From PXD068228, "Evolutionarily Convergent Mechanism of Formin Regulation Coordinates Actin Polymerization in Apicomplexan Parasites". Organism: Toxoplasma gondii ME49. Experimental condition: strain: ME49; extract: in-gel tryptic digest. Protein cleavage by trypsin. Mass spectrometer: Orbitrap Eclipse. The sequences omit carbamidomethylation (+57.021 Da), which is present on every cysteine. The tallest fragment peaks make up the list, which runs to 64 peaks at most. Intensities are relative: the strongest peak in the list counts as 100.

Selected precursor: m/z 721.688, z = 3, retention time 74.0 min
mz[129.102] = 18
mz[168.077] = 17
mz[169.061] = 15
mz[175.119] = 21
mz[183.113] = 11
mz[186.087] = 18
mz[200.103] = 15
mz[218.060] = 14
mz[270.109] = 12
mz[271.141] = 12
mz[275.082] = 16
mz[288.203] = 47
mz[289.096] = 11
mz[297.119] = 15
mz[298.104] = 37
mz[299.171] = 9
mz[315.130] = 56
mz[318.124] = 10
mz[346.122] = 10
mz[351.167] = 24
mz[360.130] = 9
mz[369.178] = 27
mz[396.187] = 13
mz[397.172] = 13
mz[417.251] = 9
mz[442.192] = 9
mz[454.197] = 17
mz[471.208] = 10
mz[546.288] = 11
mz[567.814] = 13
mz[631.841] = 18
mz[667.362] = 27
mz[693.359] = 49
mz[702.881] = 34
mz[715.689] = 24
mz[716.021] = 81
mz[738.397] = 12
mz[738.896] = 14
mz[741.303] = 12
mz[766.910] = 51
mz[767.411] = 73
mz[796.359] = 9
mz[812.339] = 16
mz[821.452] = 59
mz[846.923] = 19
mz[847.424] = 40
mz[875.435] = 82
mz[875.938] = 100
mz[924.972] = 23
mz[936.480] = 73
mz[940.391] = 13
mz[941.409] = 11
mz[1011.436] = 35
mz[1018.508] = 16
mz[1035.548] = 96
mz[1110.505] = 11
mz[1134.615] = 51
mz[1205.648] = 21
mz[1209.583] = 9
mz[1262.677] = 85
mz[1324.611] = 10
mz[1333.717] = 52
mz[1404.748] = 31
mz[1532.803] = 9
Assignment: QGEVGCGAAAGAVVDKFEEIR (confidence 99%)
Elemental formula: C91H147N27O32S; Backbone bonds with an ion: 18 of 20; Species: Toxoplasma gondii
Fragment annotation: b2-H2O 168.077 | b2-NH3 169.061 | y1 175.119 | b2 186.087 | int(GAA) 200.103 | int(GC) 218.060 | int(GAAA) 271.141 | int(GCG) 275.082 | y2 288.203 | int(CGA) 289.096 | b3-H2O 297.119 | b3-NH3 298.104 | int(AGAV) 299.171 | b3 315.130 | b4-H2O 396.187 | b4-NH3 397.172 | b5-NH3 454.197 | y4 546.288 | y9++ 567.814 | y11++ 631.841 | y12++ 667.362 | y5 693.359 | y13++ 702.881 | precursor-H2O+++ 715.689 | y14++ 738.397 | y14++ 13C 738.896 | b8-H2O 741.303 | y15++ 766.910 | y15++ 13C 767.411 | b9-H2O 812.339 | y6 821.452 | y16++ 846.923 | y17++ 875.435 | y17++ 13C 875.938 | y18++ 924.972 | y7 936.480 | b11-H2O 940.391 | b12-H2O 1011.436 | y8 1035.548 | b13-H2O 1110.505 | y9 1134.615 | y10 1205.648 | y11 1262.677 | y12 1333.717 | y13 1404.748 | y15 1532.803